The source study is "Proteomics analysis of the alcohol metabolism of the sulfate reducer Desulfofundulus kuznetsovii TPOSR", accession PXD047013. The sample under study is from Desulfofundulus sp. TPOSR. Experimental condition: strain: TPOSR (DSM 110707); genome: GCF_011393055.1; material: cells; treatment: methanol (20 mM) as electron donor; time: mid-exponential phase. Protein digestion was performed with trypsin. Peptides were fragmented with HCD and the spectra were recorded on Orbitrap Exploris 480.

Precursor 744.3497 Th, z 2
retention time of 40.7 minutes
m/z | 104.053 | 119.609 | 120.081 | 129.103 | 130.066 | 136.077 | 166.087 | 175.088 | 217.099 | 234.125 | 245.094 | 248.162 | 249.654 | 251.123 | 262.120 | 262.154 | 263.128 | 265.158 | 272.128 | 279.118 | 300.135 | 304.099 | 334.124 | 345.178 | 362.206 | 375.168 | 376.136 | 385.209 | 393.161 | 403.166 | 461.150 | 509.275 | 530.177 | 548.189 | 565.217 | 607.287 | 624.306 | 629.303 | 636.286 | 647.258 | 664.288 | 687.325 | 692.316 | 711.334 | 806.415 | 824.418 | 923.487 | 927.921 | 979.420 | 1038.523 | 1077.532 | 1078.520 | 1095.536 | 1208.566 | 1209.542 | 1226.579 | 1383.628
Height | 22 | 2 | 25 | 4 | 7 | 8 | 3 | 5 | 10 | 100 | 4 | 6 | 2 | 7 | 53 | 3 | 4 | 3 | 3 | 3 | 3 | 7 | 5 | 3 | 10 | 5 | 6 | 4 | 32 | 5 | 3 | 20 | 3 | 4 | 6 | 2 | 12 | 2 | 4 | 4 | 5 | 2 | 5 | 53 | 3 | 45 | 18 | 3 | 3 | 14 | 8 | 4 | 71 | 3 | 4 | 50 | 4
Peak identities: imm. M = 104.053, imm. F = 120.081, y1-H2O = 129.103, a2 = 234.125, b2-NH3 = 245.094, y2 = 248.162, int(FM-CO) = 251.123, b2 = 262.120, int(GDV) = 272.128, int(FM) = 279.118, int(MGD) = 304.099, y3-NH3 = 345.178, y3 = 362.206, b3-NH3 = 376.136, int(GDVI) = 385.209, b3 = 393.161, int(MGDV) = 403.166, y4 = 509.275, b5-NH3 = 548.189, b5 = 565.217, y5 = 624.306, a6 = 636.286, b6-NH3 = 647.258, b6 = 664.288, y12++ = 687.325, y6 = 711.334, y7-H2O = 806.415, y7 = 824.418, y8 = 923.487, b9 = 979.420, y9 = 1038.523, y10-H2O = 1077.532, y10-NH3 = 1078.520, y10 = 1095.536, y11-H2O = 1208.566, y11-NH3 = 1209.542, y11 = 1226.579
Best hit: NFMGDVISDFNTK
Match confidence: 0.99
Modified residues: none | Formula: C65H98N16O22S | Calculated monoisotopic mass: 1486.6762 Da | Error: +5.8 ppm | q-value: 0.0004 | Measured neutral mass: 1486.685 Da | Termini: one end was not made by the enzyme